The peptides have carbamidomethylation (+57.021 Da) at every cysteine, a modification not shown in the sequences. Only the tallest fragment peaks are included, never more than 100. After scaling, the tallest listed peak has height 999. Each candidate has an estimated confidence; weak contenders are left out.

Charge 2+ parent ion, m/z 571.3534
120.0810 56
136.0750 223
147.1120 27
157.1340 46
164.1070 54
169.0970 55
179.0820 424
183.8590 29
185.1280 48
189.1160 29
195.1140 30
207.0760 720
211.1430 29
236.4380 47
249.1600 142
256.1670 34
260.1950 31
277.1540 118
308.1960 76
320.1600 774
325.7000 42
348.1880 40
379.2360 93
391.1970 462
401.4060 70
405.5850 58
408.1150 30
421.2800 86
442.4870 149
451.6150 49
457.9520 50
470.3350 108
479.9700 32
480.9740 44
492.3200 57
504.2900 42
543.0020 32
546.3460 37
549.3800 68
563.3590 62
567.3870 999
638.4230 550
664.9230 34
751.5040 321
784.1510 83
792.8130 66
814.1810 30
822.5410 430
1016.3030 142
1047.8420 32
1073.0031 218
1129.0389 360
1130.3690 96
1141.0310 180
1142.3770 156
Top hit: (carb)-YLAIAPPIIK
ID confidence: fairly confident
Elemental formula: C56H92N12O13 | Precursor error: +1.4 ppm | Intensity explained: 68% | Bond coverage: 8 of 9 | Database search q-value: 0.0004 | From protein: DNA damage-binding protein 1 (Ddb1, Q9ESW0) | Residues: 245-254
Ions assigned: 136.0750 (imm. Y), 147.1120 (y1), 157.1340 (LA-CO internal), 169.0970 (AP internal), 179.0820 (a1), 185.1280 (LA internal), 195.1140 (PP internal), 207.0760 (b1), 211.1430 (PI internal), 256.1670 (AIA internal), 260.1950 (y2), 308.1960 (PPI internal), 320.1600 (b2), 379.2360 (IAPP internal), 391.1970 (b3), 421.2800 (PPII internal), 470.3350 (y4), 504.2900 (b4), 567.3870 (y5), 638.4230 (y6), 751.5040 (y7), 822.5410 (y8)

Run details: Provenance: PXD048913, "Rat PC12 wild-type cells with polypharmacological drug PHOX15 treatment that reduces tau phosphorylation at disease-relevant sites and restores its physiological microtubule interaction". The sample was taken from Rattus norvegicus. Enzyme used for proteolysis: trypsin. Spectra from Q Exactive.